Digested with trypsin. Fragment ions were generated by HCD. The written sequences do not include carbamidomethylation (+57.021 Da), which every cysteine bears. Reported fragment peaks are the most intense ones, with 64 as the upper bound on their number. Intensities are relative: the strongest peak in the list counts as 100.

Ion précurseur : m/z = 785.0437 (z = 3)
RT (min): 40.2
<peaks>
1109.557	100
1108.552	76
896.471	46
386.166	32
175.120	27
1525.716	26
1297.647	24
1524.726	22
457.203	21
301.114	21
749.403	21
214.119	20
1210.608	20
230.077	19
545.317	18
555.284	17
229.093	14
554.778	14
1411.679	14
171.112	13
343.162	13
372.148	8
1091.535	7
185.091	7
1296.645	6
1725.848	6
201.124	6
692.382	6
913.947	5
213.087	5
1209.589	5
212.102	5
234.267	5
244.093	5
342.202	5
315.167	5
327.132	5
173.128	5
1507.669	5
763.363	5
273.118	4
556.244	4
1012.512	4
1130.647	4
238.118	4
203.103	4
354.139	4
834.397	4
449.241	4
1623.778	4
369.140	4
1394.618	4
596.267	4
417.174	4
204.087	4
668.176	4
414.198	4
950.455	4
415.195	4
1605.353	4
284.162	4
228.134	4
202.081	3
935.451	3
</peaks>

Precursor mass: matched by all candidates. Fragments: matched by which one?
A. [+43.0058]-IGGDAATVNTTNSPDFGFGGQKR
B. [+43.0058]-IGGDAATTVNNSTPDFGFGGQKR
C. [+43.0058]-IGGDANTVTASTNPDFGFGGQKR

B

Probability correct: 0.99
Interpreted peaks:
| m/z | ion |
|---|---|
| 173.128 | int TV-CO |
| 175.120 | y1 |
| 185.091 | int PD-CO |
| 201.124 | int TV |
| 202.081 | int NS |
| 203.103 | int TT |
| 213.087 | int PD |
| 214.119 | b2 |
| 229.093 | int NN |
| 230.077 | int GGD |
| 244.093 | int GDA |
| 301.114 | int GGDA |
| 315.167 | int TVN |
| 386.166 | b4 |
| 415.195 | int VNNS |
| 417.174 | int NNST |
| 457.203 | b5 |
| 545.317 | y5 |
| 554.778 | y10²⁺ |
| 555.284 | y10²⁺ isotope |
| 692.382 | y6 |
| 749.403 | y7 |
| 896.471 | y8 |
| 1091.535 | y10-NH3 |
| 1108.552 | y10 |
| 1109.557 | y10 isotope |
| 1209.589 | y11 |
| 1296.645 | y12 |
| 1507.669 | y14-NH3 |
| 1524.726 | y14 |
| 1623.778 | y15 |